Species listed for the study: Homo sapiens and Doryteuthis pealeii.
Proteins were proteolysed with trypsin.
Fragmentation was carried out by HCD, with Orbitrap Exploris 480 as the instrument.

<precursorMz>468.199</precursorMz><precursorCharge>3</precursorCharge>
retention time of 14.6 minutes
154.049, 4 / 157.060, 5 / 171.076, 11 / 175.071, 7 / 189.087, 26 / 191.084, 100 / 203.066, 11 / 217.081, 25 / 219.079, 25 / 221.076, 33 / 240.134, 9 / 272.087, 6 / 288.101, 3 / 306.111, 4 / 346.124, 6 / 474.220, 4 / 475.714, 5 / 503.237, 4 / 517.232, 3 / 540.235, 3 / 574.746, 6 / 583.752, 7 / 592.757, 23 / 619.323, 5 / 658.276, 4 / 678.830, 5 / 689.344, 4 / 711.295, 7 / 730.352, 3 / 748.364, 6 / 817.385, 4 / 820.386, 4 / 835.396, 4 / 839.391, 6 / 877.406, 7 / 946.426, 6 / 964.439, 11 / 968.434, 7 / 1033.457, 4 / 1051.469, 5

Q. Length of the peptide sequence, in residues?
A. Its length is 13 residues.

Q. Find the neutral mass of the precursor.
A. From (m/z − 1.00728) × 3 we get 1401.575 Da.

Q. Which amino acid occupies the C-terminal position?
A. D, that is, aspartate.

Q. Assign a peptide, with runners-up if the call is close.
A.
1) SMSEEKKSMGSSD (prob. 99%)

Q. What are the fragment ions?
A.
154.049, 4 [?] / 157.060, 5 [internal-SS-H2O] / 171.076, 11 [?] / 175.071, 7 [internal-SS] / 189.087, 26 [internal-SE-CO] / 191.084, 100 [a2] / 203.066, 11 [y2-H2O] / 217.081, 25 [internal-SE] / 219.079, 25 [b2] / 221.076, 33 [y2] / 240.134, 9 [?] / 272.087, 6 [?] / 288.101, 3 [b3-H2O] / 306.111, 4 [b3] / 346.124, 6 [internal-SEE] / 474.220, 4 [internal-SEEK] / 475.714, 5 [y9-H2O 2+] / 503.237, 4 [?] / 517.232, 3 [?] / 540.235, 3 [y10-H2O 2+] / 574.746, 6 [?] / 583.752, 7 [y11-H2O 2+] / 592.757, 23 [y11 2+] / 619.323, 5 [?] / 658.276, 4 [y12 2+] / 678.830, 5 [?] / 689.344, 4 [?] / 711.295, 7 [y7] / 730.352, 3 [?] / 748.364, 6 [?] / 817.385, 4 [?] / 820.386, 4 [b7] / 835.396, 4 [?] / 839.391, 6 [y8] / 877.406, 7 [?] / 946.426, 6 [?] / 964.439, 11 [?] / 968.434, 7 [y9] / 1033.457, 4 [?] / 1051.469, 5 [?]

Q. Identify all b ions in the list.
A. b2, b3 and b7.

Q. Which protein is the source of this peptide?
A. 60 kDa neurofilament protein (Q01240, Doryteuthis pealeii), residues 499 to 511; the same sequence is also encoded elsewhere (other genes: 1).